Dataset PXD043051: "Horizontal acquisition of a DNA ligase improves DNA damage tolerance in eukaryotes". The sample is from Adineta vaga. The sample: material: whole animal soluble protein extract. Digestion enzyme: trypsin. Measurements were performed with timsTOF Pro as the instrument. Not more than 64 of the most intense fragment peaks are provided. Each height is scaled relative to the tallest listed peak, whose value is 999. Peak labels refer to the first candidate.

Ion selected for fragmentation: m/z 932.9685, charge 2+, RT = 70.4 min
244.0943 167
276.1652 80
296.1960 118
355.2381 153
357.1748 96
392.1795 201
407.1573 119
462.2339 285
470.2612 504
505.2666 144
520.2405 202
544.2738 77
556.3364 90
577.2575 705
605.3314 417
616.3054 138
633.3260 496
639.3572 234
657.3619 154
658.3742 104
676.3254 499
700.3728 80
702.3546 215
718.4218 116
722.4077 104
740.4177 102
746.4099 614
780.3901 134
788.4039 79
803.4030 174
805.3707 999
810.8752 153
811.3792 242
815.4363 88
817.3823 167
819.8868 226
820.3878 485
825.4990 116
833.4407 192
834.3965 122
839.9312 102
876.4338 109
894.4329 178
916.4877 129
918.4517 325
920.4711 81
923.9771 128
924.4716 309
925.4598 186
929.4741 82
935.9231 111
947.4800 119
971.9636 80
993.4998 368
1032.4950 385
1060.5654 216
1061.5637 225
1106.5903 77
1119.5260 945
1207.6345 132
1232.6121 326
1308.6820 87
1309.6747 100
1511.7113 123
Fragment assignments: 276.1652 y2, 462.2339 y4, 577.2575 y5, 676.3254 y6, 805.3707 y7, 918.4517 y8, 1032.4950 y9, 1119.5260 y10, 1232.6121 y11, 819.8868 y14(2+), 876.4338 y15(2+), 355.2381 b3, 470.2612 b4, 633.3260 b5, 746.4099 b6, 833.4407 b7, 947.4800 b8, 1060.5654 b9, 810.8752 y14-H2O(2+), 811.3792 y14-NH3(2+), 616.3054 b5-NH3, 815.4363 b7-H2O, 929.4741 b8-H2O, 605.3314 a5, 244.0943 int. QD, 357.1748 int. IQD, 392.1795 int. DYL, 407.1573 int. QDY, 520.2405 int. IQDY, 1061.5637 b9 isotope
Interpretation: IIQDYLSNLEVDADTR - fair, 65% or IIQDYLSNIEVDADTR - speculative, 30%